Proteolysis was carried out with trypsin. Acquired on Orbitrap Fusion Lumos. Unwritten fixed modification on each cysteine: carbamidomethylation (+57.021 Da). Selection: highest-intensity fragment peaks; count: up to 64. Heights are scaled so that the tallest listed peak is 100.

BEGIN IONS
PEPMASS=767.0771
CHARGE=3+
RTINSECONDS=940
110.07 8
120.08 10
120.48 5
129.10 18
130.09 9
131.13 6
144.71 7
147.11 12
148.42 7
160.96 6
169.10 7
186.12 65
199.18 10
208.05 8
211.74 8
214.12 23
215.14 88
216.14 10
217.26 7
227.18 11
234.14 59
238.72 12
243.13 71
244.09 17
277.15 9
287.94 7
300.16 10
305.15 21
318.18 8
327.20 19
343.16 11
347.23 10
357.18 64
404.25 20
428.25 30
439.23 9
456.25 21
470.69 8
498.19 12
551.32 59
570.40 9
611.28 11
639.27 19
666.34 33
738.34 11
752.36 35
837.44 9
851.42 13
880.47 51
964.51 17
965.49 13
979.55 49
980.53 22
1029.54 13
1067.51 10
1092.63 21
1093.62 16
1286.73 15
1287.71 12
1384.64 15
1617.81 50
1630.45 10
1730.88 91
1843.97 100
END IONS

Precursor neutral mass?
Neutral mass: 2298.209 Da; formula: (m/z − 1.00728) × 3.

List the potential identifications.
- LENVLLDSEGHIVLTDFGLSK (0.99)

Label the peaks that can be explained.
{"imm(H)": 110.07, "imm(F)": 120.08, "y1-H2O": 129.10, "y1-NH3": 130.09, "y1": 147.11, "internal NV-CO": 186.12, "internal LL-CO": 199.18, "internal NV": 214.12, "a2": 215.14, "y2-H2O": 216.14, "internal LL": 227.18, "y2": 234.14, "b2": 243.13, "internal EN": 244.09, "internal NVL": 327.20, "internal ENV": 343.16, "y3": 347.23, "b3": 357.18, "y4": 404.25, "a4": 428.25, "b4-NH3": 439.23, "b4": 456.25, "y5": 551.32, "y6": 666.34, "y8": 880.47, "y9": 979.55, "y10": 1092.63, "y12": 1286.73, "y15": 1617.81, "y16": 1730.88, "y17": 1843.97}

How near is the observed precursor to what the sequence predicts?
The deviation from the calculated m/z of 767.0775 is -0.5 ppm.